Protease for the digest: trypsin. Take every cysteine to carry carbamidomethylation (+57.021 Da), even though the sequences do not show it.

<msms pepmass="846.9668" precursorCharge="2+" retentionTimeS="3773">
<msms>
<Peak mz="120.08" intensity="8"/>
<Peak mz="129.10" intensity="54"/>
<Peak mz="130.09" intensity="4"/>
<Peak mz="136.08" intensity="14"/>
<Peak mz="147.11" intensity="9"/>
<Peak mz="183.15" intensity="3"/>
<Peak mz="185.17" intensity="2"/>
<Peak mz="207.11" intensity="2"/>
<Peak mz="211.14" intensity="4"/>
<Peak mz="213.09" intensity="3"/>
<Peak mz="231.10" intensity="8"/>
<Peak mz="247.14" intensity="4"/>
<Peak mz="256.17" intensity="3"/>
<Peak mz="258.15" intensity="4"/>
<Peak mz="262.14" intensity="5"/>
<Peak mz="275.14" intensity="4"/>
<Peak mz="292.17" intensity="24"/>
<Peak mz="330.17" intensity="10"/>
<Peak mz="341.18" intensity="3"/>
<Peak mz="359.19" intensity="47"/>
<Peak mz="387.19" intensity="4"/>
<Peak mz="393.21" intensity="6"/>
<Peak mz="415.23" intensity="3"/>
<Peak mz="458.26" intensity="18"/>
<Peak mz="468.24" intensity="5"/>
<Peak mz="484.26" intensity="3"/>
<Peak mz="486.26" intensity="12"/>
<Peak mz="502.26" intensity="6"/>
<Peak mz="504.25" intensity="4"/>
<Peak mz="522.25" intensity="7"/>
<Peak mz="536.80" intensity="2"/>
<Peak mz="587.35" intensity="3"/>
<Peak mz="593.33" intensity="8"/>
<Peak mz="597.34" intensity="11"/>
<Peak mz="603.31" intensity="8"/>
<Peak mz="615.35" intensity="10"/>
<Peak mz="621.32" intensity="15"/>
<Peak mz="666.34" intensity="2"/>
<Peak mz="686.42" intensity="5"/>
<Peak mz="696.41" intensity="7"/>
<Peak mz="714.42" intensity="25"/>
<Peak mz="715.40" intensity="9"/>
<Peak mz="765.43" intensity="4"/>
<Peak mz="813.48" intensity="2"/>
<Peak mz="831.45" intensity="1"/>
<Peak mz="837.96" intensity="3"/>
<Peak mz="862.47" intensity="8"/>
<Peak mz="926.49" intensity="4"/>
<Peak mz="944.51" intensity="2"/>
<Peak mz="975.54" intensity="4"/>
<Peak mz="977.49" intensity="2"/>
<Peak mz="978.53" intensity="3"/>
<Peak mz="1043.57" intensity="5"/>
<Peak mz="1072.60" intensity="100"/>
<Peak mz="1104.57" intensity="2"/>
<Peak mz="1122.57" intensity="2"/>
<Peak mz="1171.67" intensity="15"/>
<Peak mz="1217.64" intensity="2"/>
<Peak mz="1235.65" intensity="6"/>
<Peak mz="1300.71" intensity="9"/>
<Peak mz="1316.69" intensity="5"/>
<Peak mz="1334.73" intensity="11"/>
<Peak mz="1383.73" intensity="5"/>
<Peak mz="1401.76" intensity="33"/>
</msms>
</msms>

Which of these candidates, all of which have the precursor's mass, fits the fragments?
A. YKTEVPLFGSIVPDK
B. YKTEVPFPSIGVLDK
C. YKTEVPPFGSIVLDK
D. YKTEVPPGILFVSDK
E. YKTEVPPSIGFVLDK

Option A, YKTEVPLFGSIVPDK. Matched b and y fragment ions: 22 for A, 13 for B, 13 for C, 13 for D and 13 for E.

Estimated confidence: 99%
Fragment annotation:
129.10  y1-18
130.09  y1-17
136.08  Imm-Y
147.11  y1
183.15  internal PL-28
211.14  internal PL
213.09  internal PD
231.10  internal TE
258.15  internal GSI
262.14  y2
275.14  b2-17
292.17  b2
330.17  internal TEV
341.18  y3-18
359.19  y3
393.21  b3
415.23  internal PLFG
458.26  y4
502.26  internal PLFGS
504.25  b4-18
522.25  b4
536.80  y10^2+
593.33  a5
603.31  b5-18
615.35  internal PLFGSI
621.32  b5
715.40  y7
765.43  y14^2+
831.45  b7
837.96  parent-18^2+
862.47  y8
975.54  y9
978.53  b8
1072.60  y10
1104.57  b10-18
1122.57  b10
1171.67  y11
1217.64  b11-18
1235.65  b11
1300.71  y12
1334.73  b12
1383.73  y13-18
1401.76  y13